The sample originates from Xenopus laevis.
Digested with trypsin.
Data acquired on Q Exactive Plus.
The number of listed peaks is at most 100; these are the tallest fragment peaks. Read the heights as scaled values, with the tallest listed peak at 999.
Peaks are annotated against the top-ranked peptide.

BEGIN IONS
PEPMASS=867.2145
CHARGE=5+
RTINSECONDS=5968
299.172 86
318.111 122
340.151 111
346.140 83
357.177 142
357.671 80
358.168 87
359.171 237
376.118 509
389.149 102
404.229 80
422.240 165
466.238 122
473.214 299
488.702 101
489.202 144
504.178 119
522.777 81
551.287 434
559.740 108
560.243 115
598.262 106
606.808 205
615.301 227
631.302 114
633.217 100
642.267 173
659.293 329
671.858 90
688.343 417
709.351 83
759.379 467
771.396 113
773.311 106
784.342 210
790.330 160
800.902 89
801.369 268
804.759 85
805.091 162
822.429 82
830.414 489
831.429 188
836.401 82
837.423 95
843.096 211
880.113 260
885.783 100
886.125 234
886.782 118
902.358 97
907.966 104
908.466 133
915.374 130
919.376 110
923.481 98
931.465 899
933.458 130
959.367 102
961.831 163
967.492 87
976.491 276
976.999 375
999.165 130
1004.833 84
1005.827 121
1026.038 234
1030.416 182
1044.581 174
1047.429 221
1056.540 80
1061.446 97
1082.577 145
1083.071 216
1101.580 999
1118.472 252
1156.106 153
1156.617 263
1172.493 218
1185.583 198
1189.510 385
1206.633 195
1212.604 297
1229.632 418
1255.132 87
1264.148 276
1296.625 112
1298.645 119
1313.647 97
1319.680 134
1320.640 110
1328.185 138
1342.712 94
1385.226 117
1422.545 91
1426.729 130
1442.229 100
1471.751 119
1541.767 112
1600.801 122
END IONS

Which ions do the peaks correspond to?
422.240,y3 +QFK
551.287,y4 +E
688.343,y5 +H
759.379,y6 +A
830.414,y7 +A
931.465,y8 +T
466.238,y8(2+)
522.777,y9(2+) +L
1101.580,y10 +G
1229.632,y11 +Q
1342.712,y12 +I
671.858,y12(2+)
1471.751,y13 +E
1600.801,y14 +E
800.902,y14(2+)
907.966,y16(2+) +TI
976.491,y17(2+) +H
1026.038,y18(2+) +V
1082.577,y19(2+) +I
1156.106,y20(2+) +F
1206.633,y21(2+) +T
804.759,y21(3+)
1264.148,y22(2+) +D
843.096,y22(3+)
1328.185,y23(2+) +Q
885.783,y23(3+)
923.481,y24(3+) +L
1442.229,y25(2+) +D
961.831,y25(3+)
1004.833,y26(3+) +E
801.369,b7
1061.446,b9 +ME
1118.472,b10 +G
1189.510,b11 +A
404.229,y3-H2O
1212.604,y11-NH3
606.808,y11-NH3(2+)
967.492,y17-H2O(2+)
1255.132,y22-H2O(2+)
1319.680,y23-NH3(2+)
598.262,b6-NH3
784.342,b7-NH3
915.374,b8-NH3
1172.493,b11-NH3
299.172,internal-IQG
318.111,internal-MEG
357.177,internal-DLQ
359.171,internal-PFN
376.118,internal-MED
389.149,internal-MEGA
473.214,internal-PFNN
489.202,internal-MEDL
659.293,internal-PFNNW
790.330,internal-PFNNWM
805.091,y21(3+) M+1
886.125,y23(3+) M+1
908.466,y16(2+) M+1
976.999,y17(2+) M+1
1083.071,y19(2+) M+1
1156.617,y20(2+) M+1

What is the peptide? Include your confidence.
AAPFNNWMEGAMEDLQDTFIVHTIEEIQGLTAAHEQFK, probability 0.99

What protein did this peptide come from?
Uncharacterized protein LOC431885 isoform X1 (actn1.S, A0A8J0TMH9), residues 516 to 553; the same sequence is also encoded elsewhere (other genes: 1).

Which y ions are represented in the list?
y3, y4, y5, y6, y7, y8, y9, y10, y11, y12, y13, y14, y16, y17, y18, y19, y20, y21, y22, y23, y24, y25 and y26.